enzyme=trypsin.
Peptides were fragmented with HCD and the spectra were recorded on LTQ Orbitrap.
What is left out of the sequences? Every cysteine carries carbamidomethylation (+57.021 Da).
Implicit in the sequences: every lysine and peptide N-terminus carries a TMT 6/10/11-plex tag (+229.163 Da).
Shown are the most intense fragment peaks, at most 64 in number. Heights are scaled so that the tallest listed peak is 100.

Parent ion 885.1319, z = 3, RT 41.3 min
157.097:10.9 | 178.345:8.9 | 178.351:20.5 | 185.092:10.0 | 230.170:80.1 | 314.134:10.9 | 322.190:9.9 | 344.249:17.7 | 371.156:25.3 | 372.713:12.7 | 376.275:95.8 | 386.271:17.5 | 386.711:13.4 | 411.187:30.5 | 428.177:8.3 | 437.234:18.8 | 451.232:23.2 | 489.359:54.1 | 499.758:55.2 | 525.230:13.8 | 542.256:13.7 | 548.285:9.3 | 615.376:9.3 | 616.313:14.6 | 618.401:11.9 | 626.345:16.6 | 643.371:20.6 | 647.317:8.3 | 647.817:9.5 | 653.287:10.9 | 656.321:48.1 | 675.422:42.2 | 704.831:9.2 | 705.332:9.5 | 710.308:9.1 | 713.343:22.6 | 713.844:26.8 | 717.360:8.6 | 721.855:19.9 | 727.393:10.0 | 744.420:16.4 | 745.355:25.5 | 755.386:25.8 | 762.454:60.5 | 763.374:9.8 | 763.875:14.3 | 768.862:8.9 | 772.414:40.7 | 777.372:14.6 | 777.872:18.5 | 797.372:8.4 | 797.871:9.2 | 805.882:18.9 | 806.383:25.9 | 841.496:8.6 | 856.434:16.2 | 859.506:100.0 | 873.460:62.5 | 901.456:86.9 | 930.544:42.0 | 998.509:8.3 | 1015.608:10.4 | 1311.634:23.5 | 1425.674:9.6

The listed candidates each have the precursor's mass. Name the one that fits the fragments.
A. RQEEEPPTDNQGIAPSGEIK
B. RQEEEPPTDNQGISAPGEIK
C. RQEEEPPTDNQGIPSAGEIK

Pick A, RQEEEPPTDNQGIAPSGEIK.

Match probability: 99%
Labelled peaks: 157.097 internal PS-28, 185.092 internal PS, 230.170 tag ion, 314.134 internal PTD, 322.190 b3^2, 371.156 internal PSGE, 376.275 y1, 386.271 b1, 386.711 b4^2, 411.187 internal PPTD, 428.177 internal PTDN, 451.232 b5^2, 489.359 y2, 499.758 b6^2, 525.230 internal PPTDN, 548.285 b7^2, 615.376 a3, 618.401 y3, 626.345 b3-17, 643.371 b3, 647.317 b9-18^2, 647.817 b9-18^2 M+1, 653.287 internal PPTDNQ, 656.321 b9^2, 675.422 y4, 704.831 b10-17^2, 705.332 b10-17^2 M+1, 713.343 b10^2, 713.844 b10^2 M+1, 744.420 a4, 755.386 b4-17, 762.454 y5, 768.862 b11-17^2, 772.414 b4, 777.372 b11^2, 777.872 b11^2 M+1, 797.372 b12-17^2, 797.871 b12-17^2 M+1, 805.882 b12^2, 806.383 b12^2 M+1, 841.496 y6-18, 859.506 y6, 873.460 a5, 901.456 b5, 930.544 y7, 998.509 b6, 1311.634 b9, 1425.674 b10